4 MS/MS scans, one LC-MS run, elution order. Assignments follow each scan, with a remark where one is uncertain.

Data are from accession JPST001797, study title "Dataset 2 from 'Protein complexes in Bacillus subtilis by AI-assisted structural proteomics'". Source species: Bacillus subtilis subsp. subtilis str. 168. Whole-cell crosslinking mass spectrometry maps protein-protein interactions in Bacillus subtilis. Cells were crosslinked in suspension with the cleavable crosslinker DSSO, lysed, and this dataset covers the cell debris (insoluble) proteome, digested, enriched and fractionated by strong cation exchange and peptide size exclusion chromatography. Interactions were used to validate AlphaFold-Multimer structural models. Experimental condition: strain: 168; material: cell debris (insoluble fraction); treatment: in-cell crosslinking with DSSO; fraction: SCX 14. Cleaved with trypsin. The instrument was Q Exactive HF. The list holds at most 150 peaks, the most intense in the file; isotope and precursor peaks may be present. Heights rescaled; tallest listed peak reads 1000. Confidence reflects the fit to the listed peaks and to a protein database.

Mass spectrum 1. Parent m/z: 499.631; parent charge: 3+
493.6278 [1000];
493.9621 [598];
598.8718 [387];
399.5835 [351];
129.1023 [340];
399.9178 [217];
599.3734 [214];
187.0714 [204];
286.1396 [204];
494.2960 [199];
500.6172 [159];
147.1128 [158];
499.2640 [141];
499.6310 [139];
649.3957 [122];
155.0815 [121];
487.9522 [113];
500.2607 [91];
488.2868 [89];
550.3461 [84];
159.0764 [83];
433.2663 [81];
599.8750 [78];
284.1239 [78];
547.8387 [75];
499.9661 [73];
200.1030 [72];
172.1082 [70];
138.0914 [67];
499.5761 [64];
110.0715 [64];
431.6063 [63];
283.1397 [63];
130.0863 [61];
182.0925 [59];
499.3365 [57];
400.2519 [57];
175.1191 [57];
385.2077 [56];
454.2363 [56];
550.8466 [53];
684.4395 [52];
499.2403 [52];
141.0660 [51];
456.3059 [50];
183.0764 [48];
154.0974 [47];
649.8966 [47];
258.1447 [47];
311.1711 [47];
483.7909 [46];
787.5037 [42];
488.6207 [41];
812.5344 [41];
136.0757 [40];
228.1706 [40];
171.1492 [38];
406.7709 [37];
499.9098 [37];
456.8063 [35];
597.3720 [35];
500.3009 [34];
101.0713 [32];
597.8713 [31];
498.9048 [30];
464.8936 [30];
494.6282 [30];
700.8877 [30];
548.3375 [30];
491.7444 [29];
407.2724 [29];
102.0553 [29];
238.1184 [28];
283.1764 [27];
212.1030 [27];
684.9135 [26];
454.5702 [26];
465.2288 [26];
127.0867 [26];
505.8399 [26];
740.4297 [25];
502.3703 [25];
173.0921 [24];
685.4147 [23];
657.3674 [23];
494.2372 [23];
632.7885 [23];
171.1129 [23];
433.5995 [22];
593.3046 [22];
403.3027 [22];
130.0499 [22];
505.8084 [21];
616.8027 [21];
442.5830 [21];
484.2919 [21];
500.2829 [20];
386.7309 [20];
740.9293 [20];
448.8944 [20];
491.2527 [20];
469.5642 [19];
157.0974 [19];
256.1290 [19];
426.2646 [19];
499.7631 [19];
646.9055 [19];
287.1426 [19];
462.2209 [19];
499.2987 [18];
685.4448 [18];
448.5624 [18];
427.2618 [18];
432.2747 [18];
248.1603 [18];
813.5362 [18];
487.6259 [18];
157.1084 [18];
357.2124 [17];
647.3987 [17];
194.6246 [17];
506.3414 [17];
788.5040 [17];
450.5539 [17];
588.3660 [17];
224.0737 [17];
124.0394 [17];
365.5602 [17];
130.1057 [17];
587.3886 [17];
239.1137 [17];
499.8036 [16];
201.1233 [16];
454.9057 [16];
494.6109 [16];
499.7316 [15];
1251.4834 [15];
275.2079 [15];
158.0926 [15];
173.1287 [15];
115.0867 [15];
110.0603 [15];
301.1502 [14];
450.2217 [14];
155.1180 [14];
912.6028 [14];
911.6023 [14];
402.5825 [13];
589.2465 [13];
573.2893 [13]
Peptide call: QATPGGVVKKGEVVK
Confidence: near certain, 99%
Chemical formula: C66H117N19O20; Matched intensity: 65%; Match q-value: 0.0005; Observed mass: 1495.871 Da
Annotation: 101.07 a1+, 102.06 imm(E), 127.09 internal PG-CO, 129.10 y1-H2O+, 130.09 y1-NH3+, 130.11 y1-H2O+ 13C, 147.11 y1+, 155.08 internal PG, 157.10 internal GV, 159.08 internal GE-CO, 172.11 a2+, 173.09 internal AT, 173.13 y3++, 182.09 b2-H2O+, 183.08 b2-NH3+, 187.07 internal GE, 200.10 b2+, 212.10 internal PGG, 228.17 y2-H2O+, 238.12 internal TPG-H2O, 256.13 internal TPG, 283.14 b3-H2O+, 284.12 b3-NH3+, 286.14 internal GEV, 287.14 internal GEV 13C, 301.15 b3+, 311.17 internal PGGV, 385.21 internal GEVV, 399.58 y12+++, 399.92 y12+++ 13C, 400.25 y12+++ 13C2, 433.27 y13+++, 433.60 y13+++ 13C, 483.79 b10++, 484.29 b10++ 13C, 493.63 p-H2O+++, 493.96 p-H2O+++ 13C, 494.24 b6-H2O+, 494.30 p-H2O+++ 13C2, 494.63 p-H2O+++ 13C3, 499.63 p+++, 550.35 y11++, 550.85 y11++ 13C, 593.30 b7-H2O+, 598.87 y12++, 599.37 y12++ 13C, 599.88 y12++ 13C2, 649.40 y13++, 649.90 y13++ 13C, 684.91 y14++, 685.41 y14++ 13C, 787.50 y7+, 788.50 y7+ 13C

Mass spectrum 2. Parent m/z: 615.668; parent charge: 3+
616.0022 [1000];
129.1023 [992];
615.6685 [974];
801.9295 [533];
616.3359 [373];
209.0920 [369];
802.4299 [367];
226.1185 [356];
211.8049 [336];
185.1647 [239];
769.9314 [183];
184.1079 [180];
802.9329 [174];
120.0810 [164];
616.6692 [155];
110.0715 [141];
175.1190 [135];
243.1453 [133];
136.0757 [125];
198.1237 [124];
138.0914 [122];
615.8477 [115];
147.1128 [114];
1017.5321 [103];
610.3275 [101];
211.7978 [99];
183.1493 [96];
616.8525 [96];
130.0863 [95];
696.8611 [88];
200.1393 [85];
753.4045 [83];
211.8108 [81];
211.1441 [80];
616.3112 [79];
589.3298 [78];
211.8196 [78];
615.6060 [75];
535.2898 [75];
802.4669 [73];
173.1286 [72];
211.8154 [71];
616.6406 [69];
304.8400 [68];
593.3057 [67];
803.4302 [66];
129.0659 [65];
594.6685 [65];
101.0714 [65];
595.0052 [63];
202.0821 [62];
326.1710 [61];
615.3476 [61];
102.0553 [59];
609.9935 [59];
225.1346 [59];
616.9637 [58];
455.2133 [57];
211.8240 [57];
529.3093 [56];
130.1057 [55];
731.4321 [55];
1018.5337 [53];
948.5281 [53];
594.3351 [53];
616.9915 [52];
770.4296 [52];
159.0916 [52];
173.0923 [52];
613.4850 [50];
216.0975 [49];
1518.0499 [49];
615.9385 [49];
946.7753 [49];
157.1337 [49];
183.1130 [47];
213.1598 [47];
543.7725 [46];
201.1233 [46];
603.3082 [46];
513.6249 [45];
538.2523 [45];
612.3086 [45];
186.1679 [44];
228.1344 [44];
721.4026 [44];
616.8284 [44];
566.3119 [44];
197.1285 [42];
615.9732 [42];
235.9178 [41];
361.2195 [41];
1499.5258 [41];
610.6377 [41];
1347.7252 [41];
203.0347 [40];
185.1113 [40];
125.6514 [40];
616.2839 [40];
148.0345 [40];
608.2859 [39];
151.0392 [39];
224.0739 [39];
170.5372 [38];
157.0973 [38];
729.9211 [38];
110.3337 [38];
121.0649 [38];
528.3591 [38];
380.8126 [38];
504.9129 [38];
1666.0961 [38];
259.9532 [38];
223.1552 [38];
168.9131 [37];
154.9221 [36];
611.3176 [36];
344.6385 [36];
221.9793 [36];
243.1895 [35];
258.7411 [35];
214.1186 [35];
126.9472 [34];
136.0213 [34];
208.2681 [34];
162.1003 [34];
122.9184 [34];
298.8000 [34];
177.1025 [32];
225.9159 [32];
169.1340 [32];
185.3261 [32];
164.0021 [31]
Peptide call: NKPLDETVNLKSIAM[+15.9949]R
Confidence: very likely, 90%
Chemical formula: C78H137N23O26S; Matched intensity: 29%; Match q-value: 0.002; Observed mass: 1843.982 Da
Annotation: 102.06 imm(E), 175.12 y1+, 225.13 b2-H2O+, 226.12 b2-NH3+, 243.15 b2+, 529.31 y5-CH4SO+, 566.31 y10-NH3++, 593.31 y5+, 594.34 p-CH4SO+++, 594.67 p-CH4SO+++ 13C, 595.01 p-CH4SO+++ 13C2, 609.99 p-NH3+++, 610.33 p-NH3+++ 13C, 615.67 p+++, 696.86 y12++, 721.40 y6+, 753.40 y13++, 769.93 y14-CH4SO++, 770.43 y14-CH4SO++ 13C, 801.93 y14++, 802.43 y14++ 13C, 802.93 y14++ 13C2, 803.43 y14++ 13C3, 948.53 y8+

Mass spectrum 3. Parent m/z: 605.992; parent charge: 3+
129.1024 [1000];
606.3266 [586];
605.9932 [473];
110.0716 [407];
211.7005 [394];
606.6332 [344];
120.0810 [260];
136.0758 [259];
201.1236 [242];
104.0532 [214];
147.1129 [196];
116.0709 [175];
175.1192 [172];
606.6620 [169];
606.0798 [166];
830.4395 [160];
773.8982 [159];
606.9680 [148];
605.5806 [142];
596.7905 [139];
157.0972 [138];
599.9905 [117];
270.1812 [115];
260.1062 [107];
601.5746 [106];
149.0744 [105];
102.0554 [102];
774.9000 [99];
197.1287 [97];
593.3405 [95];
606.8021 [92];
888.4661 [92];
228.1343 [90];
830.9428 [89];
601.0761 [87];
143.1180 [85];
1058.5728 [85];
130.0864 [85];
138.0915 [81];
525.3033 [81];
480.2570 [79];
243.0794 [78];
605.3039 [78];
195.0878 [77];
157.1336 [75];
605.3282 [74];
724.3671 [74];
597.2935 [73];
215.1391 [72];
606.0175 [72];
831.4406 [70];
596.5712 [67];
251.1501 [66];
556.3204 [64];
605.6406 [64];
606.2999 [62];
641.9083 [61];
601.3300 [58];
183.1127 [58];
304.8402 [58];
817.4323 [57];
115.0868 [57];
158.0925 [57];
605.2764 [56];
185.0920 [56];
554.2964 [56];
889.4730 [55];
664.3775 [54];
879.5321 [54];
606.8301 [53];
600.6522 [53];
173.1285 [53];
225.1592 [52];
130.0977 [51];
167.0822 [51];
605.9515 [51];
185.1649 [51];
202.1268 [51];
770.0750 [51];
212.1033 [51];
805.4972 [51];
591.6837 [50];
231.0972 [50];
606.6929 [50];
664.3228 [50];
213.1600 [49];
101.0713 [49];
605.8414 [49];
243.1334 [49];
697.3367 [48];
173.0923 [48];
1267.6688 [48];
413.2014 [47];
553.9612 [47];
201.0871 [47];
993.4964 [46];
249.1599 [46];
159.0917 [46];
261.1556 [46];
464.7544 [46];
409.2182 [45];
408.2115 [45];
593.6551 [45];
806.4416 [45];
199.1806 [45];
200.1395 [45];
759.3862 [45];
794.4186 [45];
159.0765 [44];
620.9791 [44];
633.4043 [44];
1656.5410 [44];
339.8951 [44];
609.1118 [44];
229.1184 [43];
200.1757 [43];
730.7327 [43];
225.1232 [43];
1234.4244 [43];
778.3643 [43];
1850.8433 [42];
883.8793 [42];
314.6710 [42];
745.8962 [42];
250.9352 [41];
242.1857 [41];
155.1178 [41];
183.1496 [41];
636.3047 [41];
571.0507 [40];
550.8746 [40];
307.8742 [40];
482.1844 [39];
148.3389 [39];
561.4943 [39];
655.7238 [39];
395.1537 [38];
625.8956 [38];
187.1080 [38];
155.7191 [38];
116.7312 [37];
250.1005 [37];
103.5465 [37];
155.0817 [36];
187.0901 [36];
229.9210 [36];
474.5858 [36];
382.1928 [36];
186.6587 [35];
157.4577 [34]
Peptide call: GVLVDHHGIANTLQWR
Confidence: near certain, 99%
Chemical formula: C81H126N26O22; Matched intensity: 28%; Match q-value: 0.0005; Observed mass: 1814.954 Da
Annotation: 101.07 imm(Q), 110.07 imm(H), 129.10 a2+, 157.10 b2+, 158.09 y1-NH3+, 159.09 imm(W), 175.12 y1+, 242.19 a3+, 270.18 b3+, 408.21 b8++, 409.22 y6++, 464.75 b9++, 553.96 y14+++, 554.30 y14+++ 13C, 599.99 p-H2O+++, 605.99 p+++, 724.37 y12++, 773.90 y13++, 817.43 y6+, 830.44 y14++, 830.94 y14++ 13C, 831.44 y14++ 13C2, 888.47 y7+, 889.47 y7+ 13C, 1058.57 y9+

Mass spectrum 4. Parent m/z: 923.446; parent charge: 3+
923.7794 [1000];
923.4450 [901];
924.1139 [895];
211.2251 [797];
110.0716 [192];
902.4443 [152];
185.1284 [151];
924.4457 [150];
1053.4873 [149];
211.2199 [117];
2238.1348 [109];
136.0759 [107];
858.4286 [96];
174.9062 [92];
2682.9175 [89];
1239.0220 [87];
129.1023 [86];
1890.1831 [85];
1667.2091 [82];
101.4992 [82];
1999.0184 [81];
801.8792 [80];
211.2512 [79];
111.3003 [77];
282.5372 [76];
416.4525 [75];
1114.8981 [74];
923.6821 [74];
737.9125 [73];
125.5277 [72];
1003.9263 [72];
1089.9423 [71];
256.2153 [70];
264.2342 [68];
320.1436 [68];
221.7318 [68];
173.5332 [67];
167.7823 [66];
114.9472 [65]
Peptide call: ALADKEVDANYFQHIPYLEQEM[+15.9949]K
Confidence: toss-up, 60%
Observed mass: 2767.316 Da
Annotation: 110.07 imm(H), 129.10 y1-H2O+, 136.08 imm(Y), 185.13 b2+, 801.88 b14++, 858.43 b15++, 923.45 p+++, 923.78 p+++ 13C, 924.11 p+++ 13C2, 924.45 p+++ 13C3, 1053.49 y8+